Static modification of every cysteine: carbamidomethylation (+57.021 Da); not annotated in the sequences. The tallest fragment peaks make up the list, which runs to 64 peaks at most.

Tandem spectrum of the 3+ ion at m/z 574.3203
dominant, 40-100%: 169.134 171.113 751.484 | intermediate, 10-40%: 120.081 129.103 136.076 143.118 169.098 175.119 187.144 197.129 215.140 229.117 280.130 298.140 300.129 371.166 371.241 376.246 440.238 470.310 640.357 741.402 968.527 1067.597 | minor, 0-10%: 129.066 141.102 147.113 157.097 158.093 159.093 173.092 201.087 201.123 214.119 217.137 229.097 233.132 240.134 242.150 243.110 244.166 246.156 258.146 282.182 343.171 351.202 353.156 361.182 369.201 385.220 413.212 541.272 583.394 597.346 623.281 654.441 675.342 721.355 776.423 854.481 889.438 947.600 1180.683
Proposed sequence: VAAGGGGAIVNITSIAGHR 0.99
PTMs: none
Calculated monoisotopic mass: 1719.9380 Da
Precursor error: +0.6 ppm
Share of listed intensity explained: 32%
Source protein: Short-chain dehydrogenase/reductase SDR (Pden_2155, A1B403)
Peak labels: 175.119 is y1 +R, 369.201 is y3 +GH, 440.238 is y4 +A, 640.357 is y6 +SI, 741.402 is y7 +T, 854.481 is y8 +I, 968.527 is y9 +N, 1067.597 is y10 +V, 1180.683 is y11 +I, 171.113 is b2 +VA, 242.150 is b3 +A, 413.212 is b6 +GGG, 541.272 is b8 +GA, 158.093 is y1-NH3, 143.118 is a2, 385.220 is a6, 243.110 is internal AGGG
Apparently also in the isolation window: EAPVPAIVPVR/2 at m/z 574.35, with 201.087 is b2, 298.140 is b3, 371.241 is y3, 470.310 is y4, 583.394 is y5, 751.484 is y7, 947.600 is y9

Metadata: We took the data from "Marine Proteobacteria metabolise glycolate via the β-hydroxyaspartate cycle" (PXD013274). This sample is of Paracoccus denitrificans PD1222 origin. The sample: strain: PD1222; material: cells; time: mid-exponential phase; extract: SDS lysate, tryptic peptides (SP3). The proteins had been digested by trypsin. Measurements were performed with Q Exactive as the instrument.